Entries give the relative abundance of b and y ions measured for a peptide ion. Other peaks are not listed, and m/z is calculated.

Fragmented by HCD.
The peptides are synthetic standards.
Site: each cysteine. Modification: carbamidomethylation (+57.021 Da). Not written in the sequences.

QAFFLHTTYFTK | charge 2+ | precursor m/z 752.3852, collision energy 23
147.113 / 0.083 y1
200.103 / 0.086 b2
248.160 / 0.087 y2
347.171 / 0.103 b3
395.229 / 0.067 y3
449.227 / 0.049 y7(2+)
494.240 / 0.049 b4
505.769 / 0.022 y8(2+)
558.292 / 0.033 y4
579.303 / 0.051 y9(2+)
607.324 / 0.045 b5
652.837 / 0.236 y10(2+)
659.340 / 0.051 y5
679.332 / 0.008 b11(2+)
688.356 / 0.094 y11(2+)
744.383 / 1.000 b6
760.388 / 0.133 y6
845.430 / 0.017 b7
897.446 / 0.256 y7
946.478 / 0.012 b8
1010.531 / 0.131 y8
1109.542 / 0.030 b9
1157.599 / 0.153 y9
1256.610 / 0.044 b10
1304.667 / 0.103 y10
1357.658 / 0.025 b11
1375.704 / 0.014 y11

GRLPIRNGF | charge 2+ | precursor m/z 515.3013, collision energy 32
166.086 / 0.326 y1
214.130 / 0.285 b2
223.108 / 0.116 y2
327.214 / 0.213 b3
347.230 / 0.250 b6(2+)
352.198 / 0.235 y6(2+)
404.251 / 0.112 b7(2+)
408.740 / 0.074 y7(2+)
432.762 / 0.065 b8(2+)
606.336 / 0.127 y5
703.389 / 1.000 y6
816.473 / 0.604 y7

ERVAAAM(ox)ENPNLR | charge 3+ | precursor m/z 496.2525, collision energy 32
175.119 / 0.078 y1
250.153 / 0.143 y4(2+)
286.151 / 0.013 b2
288.203 / 0.031 y2
299.669 / 0.046 b6(2+)
373.187 / 0.041 b7(2+)
385.219 / 0.045 b3
402.246 / 0.060 y3
445.213 / 0.009 y7(2+)
456.257 / 0.064 b4
499.299 / 1.000 y4
527.294 / 0.268 b5
598.331 / 0.702 b6
613.342 / 0.244 y5
742.384 / 0.247 y6
745.366 / 0.165 b7
874.409 / 0.073 b8
889.420 / 0.010 y7
988.452 / 0.025 b9

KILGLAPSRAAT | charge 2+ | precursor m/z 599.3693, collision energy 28
120.066 / 0.063 y1
242.186 / 0.190 b2
301.666 / 0.021 y6(2+)
355.270 / 0.140 b3
412.292 / 0.030 b4
468.803 / 0.035 b9(2+)
504.322 / 0.038 b10(2+)
525.376 / 0.142 b5
539.840 / 0.164 b11(2+)
596.413 / 0.219 b6
602.326 / 0.591 y6
673.363 / 0.449 y7
786.447 / 0.126 y8
843.468 / 0.619 y9
956.552 / 1.000 y10
1069.636 / 0.254 y11